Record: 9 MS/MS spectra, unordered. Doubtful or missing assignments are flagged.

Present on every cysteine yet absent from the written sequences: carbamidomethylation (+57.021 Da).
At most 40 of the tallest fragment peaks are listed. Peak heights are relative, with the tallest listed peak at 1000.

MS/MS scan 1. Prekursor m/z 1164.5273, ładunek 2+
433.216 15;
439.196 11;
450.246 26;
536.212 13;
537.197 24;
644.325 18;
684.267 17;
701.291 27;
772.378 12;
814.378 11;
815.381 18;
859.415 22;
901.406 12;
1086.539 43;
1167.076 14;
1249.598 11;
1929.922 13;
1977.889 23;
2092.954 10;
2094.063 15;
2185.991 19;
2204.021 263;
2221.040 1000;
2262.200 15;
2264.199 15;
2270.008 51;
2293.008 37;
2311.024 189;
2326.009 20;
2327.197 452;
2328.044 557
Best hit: QYFDFLSAYGAVSQGHCHP[+15.9949]K
Chance of being right: 15%
Not ruled out: QYFDFLSAYGAVSQGH[+15.9949]CHPK [10%]; QYFDFLSAYGAVSQGHCH[+15.9949]PK [10%]
Localization is not certain.
Fragment matches for the first candidate:
- 439.196: b3
- 536.212: b4-H2O
- 537.197: b4-NH3
- 684.267: b5-NH3
- 701.291: b5
- 814.378: b6
- 901.406: b7
- 2328.044: prec

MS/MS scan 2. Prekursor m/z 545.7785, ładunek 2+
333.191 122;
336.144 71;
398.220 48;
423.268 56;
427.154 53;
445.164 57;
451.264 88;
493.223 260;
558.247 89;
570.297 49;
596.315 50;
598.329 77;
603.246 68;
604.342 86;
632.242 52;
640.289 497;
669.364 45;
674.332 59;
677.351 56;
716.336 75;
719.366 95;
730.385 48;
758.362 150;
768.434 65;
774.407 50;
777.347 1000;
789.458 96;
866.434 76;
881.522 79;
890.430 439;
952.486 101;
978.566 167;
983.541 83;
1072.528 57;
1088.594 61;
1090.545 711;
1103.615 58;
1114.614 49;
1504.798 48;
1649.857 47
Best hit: SLIHFCWK
Chance of being right: 99%
Mods: only the fixed ones
Fragment matches:
- 333.191: y2
- 398.220: int IHF
- 423.268: a4
- 445.164: int HFC
- 451.264: b4
- 493.223: y3
- 558.247: int IHFC
- 598.329: b5
- 640.289: y4
- 758.362: b6
- 777.347: y5
- 890.430: y6
- 1090.545: prec

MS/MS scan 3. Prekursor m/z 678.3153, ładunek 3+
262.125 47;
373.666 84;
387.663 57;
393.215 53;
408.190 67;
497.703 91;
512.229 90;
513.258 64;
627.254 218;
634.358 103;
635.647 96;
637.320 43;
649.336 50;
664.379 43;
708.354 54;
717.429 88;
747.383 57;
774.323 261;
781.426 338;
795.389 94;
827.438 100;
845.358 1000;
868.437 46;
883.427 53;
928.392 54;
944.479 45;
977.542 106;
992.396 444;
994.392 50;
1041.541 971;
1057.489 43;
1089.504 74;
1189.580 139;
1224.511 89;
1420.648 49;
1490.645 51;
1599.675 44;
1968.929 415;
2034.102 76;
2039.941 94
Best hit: HNIM[+31.9898]DFAMPYFIQVM[+15.9949]K
Chance of being right: 25%
Not ruled out: HNIMDFAM[+31.9898]PYFIQVM[+15.9949]K [15%]
Localization is not certain.
Fragment matches for the first candidate:
- 393.215: y3
- 408.190: int PYF
- 634.358: y5
- 649.336: int PYFIQ
- 717.429: y6-CH4SO
- 781.426: y6
- 977.542: y8-CH4SO
- 992.396: b8
- 1041.541: y8

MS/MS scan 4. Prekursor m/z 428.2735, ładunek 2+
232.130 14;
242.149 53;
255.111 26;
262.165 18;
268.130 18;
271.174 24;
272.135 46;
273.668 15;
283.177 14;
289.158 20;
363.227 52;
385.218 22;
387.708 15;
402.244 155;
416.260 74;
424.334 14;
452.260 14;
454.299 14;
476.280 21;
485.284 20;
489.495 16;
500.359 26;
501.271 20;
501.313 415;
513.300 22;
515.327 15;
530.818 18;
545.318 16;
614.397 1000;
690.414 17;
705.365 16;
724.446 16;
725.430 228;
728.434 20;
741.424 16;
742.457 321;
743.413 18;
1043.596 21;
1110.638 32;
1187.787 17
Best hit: IQIVINR
Chance of being right: 99%
Mods: none | Protein: AP-2 complex subunit alpha-2 (Ap2a2, P17427)
Fragment matches:
- 242.149: b2
- 272.135: y2-NH3
- 289.158: y2
- 385.218: y3-NH3
- 402.244: y3
- 454.299: b4
- 501.313: y4
- 614.397: y5
- 725.430: y6-NH3
- 742.457: y6

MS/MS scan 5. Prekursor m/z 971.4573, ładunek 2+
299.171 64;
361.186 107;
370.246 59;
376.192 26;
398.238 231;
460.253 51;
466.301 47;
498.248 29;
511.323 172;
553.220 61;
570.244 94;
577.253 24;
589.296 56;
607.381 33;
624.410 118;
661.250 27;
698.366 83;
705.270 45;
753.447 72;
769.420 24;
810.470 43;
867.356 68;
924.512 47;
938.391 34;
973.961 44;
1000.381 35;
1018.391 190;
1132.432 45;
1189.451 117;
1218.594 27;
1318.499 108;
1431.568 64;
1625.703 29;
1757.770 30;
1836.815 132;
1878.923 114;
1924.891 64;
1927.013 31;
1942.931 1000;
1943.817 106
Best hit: AINVLLEGNPDTHSWEM[+15.9949]
Chance of being right: 75%
Not ruled out: AINVLLEGNPDTHSW[+15.9949]EM [15%]; AINVLLEGNPDTH[+15.9949]SWEM [5%]
Localization is not certain.
Fragment matches for the first candidate:
- 299.171: b3
- 370.246: a4
- 398.238: b4
- 511.323: b5
- 607.381: b6-NH3
- 624.410: b6
- 705.270: y5
- 753.447: b7
- 810.470: b8
- 924.512: b9
- 1000.381: y8-H2O
- 1018.391: y8
- 1132.432: y9
- 1189.451: y10
- 1318.499: y11
- 1431.568: y12
- 1757.770: y15

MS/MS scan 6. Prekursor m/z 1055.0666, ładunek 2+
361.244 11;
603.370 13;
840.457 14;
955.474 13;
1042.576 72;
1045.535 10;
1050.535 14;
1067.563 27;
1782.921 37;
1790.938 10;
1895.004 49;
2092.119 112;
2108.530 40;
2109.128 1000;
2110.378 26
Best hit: TILSNQT[-18.0106]VDIPENVEITLK
Chance of being right: 15%
Not ruled out: TILS[-18.0106]NQTVDIPENVEITLK [10%]; TILSNQTVD[-18.0106]IPENVEITLK [5%]
Localization is not certain.
Fragment matches for the first candidate:
- 361.244: y3
- 603.370: y5
- 1042.576: y9
- 1050.535: b10-NH3
- 1067.563: b10
- 1895.004: y17
- 2109.128: prec

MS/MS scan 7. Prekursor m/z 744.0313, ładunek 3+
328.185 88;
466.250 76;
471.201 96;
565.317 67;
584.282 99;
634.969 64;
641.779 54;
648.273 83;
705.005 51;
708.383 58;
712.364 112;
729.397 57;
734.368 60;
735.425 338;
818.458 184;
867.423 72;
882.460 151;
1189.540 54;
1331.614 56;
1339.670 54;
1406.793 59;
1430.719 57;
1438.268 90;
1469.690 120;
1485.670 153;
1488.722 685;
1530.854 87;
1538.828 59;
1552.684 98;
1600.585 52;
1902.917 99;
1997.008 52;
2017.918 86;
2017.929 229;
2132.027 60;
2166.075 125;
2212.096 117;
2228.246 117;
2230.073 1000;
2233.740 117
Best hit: VIDWHNYGYSIM[+15.9949]GLVHGPR
Chance of being right: 90%
Mods: oxidation on M12 | Protein: Chitobiosyldiphosphodolichol beta-mannosyltransferase (Alg1, Q921Q3)
Fragment matches:
- 328.185: b3
- 466.250: y4
- 565.317: y5
- 634.969: y16(3+)
- 735.425: y7
- 818.458: y8-CH4SO
- 882.460: y8
- 1331.614: b11-NH3
- 1552.684: b13
- 1902.917: y16
- 2017.929: y17
- 2230.073: prec

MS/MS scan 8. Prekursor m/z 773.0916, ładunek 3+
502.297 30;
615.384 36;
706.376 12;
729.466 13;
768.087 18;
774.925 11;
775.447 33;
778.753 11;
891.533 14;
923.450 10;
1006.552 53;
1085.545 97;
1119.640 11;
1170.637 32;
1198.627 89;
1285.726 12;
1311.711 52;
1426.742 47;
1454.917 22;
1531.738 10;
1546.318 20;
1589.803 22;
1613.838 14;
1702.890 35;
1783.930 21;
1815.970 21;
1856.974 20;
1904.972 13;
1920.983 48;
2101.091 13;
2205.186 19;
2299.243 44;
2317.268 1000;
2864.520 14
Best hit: LGLIHANHGGDIIDYLLNQLK
Chance of being right: 90%
Mods: none | Protein: 26S proteasome non-ATPase regulatory subunit 1 (Psmd1, Q3TXS7)
Fragment matches:
- 502.297: y4
- 615.384: y5
- 891.533: y7
- 1006.552: y8
- 1085.545: b11
- 1119.640: y9
- 1170.637: a12
- 1198.627: b12
- 1311.711: b13
- 1426.742: b14
- 1589.803: b15
- 1702.890: b16
- 1783.930: y16
- 1815.970: b17
- 1920.983: y17
- 2317.268: prec

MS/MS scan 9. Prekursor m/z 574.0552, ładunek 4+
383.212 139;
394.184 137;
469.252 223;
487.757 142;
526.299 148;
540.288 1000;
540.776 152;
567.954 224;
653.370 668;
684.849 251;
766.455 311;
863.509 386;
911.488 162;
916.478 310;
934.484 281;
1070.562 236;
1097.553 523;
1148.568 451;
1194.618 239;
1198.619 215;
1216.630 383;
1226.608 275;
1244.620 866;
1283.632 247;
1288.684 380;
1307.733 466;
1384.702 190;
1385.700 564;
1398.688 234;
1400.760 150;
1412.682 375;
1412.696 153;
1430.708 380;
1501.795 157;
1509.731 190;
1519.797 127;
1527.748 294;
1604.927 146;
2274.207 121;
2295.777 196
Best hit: EGFPIRPHYFWPLLAGHQK
Chance of being right: 90%
Mods: none | Protein: Leucine-rich PPR motif-containing protein, mitochondrial (Lrpprc, Q6PB66)
Fragment matches:
- 394.184: int AGHQ
- 469.252: y4
- 540.288: y5
- 653.370: y6
- 766.455: y7
- 863.509: y8
- 916.478: b8-H2O
- 934.484: b8
- 1097.553: b9
- 1216.630: a10
- 1226.608: b10-H2O
- 1244.620: b10
- 1412.696: b11-H2O
- 1430.708: b11
- 1509.731: b12-H2O
- 1527.748: b12

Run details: The sample under study is from Mus musculus. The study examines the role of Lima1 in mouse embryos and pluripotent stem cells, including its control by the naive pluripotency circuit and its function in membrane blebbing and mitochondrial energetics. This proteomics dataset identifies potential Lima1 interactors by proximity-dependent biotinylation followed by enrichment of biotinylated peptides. Cleavage enzyme: trypsin. Tandem mass spectra were obtained on timsTOF Pro. These are deconvoluted peaks, so an ion of higher charge, the precursor included, can appear at its 1+ m/z.